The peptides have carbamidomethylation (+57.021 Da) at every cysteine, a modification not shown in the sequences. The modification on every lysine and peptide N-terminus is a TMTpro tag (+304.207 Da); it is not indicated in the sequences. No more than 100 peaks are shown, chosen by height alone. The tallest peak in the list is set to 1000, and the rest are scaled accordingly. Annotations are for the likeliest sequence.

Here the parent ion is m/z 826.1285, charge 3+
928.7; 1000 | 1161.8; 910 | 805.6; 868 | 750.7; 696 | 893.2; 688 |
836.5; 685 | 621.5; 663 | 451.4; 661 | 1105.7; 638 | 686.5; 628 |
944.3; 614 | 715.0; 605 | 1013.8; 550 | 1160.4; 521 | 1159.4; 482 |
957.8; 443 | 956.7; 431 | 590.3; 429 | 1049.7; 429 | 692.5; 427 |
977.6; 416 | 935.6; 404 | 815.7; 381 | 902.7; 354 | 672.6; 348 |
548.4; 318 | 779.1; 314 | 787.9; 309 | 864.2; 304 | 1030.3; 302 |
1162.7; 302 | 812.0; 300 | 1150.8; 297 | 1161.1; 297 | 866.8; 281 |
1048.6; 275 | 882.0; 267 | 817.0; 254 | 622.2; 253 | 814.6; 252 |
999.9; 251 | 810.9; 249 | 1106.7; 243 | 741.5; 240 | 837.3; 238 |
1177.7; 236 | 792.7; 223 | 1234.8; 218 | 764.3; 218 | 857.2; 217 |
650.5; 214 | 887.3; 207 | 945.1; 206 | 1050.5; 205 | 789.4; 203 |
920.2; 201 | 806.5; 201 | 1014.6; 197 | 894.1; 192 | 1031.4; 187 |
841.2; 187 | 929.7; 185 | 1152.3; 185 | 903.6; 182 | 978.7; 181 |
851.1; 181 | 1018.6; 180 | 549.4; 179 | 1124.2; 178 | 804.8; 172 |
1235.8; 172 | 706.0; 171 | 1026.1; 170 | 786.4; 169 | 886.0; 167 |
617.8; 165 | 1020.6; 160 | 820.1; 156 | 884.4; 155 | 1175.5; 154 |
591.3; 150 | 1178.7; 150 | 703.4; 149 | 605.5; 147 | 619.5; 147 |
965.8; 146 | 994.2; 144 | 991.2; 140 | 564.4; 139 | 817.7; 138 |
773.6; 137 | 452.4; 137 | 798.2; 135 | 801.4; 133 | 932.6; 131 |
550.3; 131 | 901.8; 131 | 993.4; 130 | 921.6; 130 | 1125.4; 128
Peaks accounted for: 928.7 -> b16++, 805.6 -> y5, 750.7 -> b12++, 893.2 -> b15++, 836.5 -> b14++, 621.5 -> y3, 451.4 -> y1, 1105.7 -> y9, 686.5 -> b10++, 944.3 -> y16++, 1013.8 -> b18++, 590.3 -> b3, 1049.7 -> b7, 692.5 -> y4, 977.6 -> y7, 779.1 -> b13++, 787.9 -> y13++, 1030.3 -> y18++, 1048.6 -> y8, 1106.7 -> y9 iso1, 1177.7 -> b8, 1234.8 -> b9, 650.5 -> y11++, 1050.5 -> b7 iso1, 806.5 -> y5 iso1, 978.7 -> y7 iso1, 1235.8 -> b9 iso1, 617.8 -> b9++, 591.3 -> b3 iso1, 1178.7 -> b8 iso1, 703.4 -> b4, 564.4 -> y2, 452.4 -> y1 iso1
Best hit: IGDLQAFQGHGAGN(+0.98)LAGLK
P(correct): 98%
Other contenders: -
Modifications: deamidation on N14
Mass error: -3.8 ppm
Share of listed intensity explained: 45%
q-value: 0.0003
Neutral mass: 2475.364 Da
Order not fixed by the main ion series: G2-D3, Q5-A6

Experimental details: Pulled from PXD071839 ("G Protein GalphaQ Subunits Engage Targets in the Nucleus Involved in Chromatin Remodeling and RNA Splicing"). Sample organism: Homo sapiens. Sample conditions: strain: HEK293A; material: cells; extract: streptavidin pulldown of biotinylated proteins; multiplexed conditions: Galphaq(Q209L)-TurboID, Galphaq(wild type)-TurboID, TurboID-CaaX control. Proteolysis was carried out with trypsin. How were the spectra acquired? On Orbitrap Fusion, using CID. Expect fragment mass errors of up to 0.5 m/z.